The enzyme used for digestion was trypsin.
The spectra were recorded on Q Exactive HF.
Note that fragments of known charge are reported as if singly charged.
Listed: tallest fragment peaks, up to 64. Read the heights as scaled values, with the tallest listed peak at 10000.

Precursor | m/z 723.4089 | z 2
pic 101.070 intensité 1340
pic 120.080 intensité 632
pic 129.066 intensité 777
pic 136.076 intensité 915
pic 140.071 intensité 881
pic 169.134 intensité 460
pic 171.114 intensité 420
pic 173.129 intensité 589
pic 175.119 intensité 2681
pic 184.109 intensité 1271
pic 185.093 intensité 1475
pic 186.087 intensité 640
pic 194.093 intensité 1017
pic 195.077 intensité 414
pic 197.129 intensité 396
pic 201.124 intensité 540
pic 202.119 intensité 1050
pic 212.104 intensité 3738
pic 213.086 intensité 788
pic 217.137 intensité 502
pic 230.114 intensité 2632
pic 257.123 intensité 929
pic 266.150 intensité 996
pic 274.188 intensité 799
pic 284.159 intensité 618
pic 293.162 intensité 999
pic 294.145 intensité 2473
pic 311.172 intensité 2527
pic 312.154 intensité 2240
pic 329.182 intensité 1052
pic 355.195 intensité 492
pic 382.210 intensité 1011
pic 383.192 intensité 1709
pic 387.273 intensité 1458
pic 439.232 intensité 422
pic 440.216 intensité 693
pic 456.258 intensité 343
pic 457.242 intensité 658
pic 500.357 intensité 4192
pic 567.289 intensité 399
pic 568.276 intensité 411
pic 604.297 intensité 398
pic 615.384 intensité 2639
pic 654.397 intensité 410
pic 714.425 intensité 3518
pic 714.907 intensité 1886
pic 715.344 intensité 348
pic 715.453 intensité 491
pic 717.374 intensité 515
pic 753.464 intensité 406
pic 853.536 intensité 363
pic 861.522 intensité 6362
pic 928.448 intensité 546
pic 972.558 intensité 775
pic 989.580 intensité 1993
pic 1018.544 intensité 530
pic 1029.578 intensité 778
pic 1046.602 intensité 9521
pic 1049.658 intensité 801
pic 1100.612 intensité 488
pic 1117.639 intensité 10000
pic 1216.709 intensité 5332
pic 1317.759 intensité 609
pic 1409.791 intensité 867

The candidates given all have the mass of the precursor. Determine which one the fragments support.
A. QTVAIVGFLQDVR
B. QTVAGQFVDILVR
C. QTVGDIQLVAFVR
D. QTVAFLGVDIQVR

Selected: B, QTVAGQFVDILVR. Ion types: b and y; matched: 8 for A, 14 for B, 7 for C and 8 for D.

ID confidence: 99%
Peak labels: 101.070: a1; 120.080: immonium F; 129.066: internal-AG; 171.114: internal-VA; 173.129: internal-TV-CO; 175.119: y1; 186.087: internal-GQ; 201.124: internal-TV; 202.119: a2; 212.104: b2-H2O; 213.086: b2-NH3; 230.114: b2; 257.123: internal-AGQ; 274.188: y2; 311.172: b3-H2O; 312.154: b3-NH3; 329.182: b3; 382.210: b4-H2O; 383.192: b4-NH3; 387.273: y3; 439.232: b5-H2O; 440.216: b5-NH3; 457.242: b5; 500.357: y4; 567.289: b6-H2O; 568.276: b6-NH3; 615.384: y5; 715.344: b7-NH3; 861.522: y7; 928.448: b9-H2O; 972.558: y8-NH3; 989.580: y8; 1029.578: y9-NH3; 1046.602: y9; 1100.612: y10-NH3; 1117.639: y10; 1216.709: y11; 1317.759: y12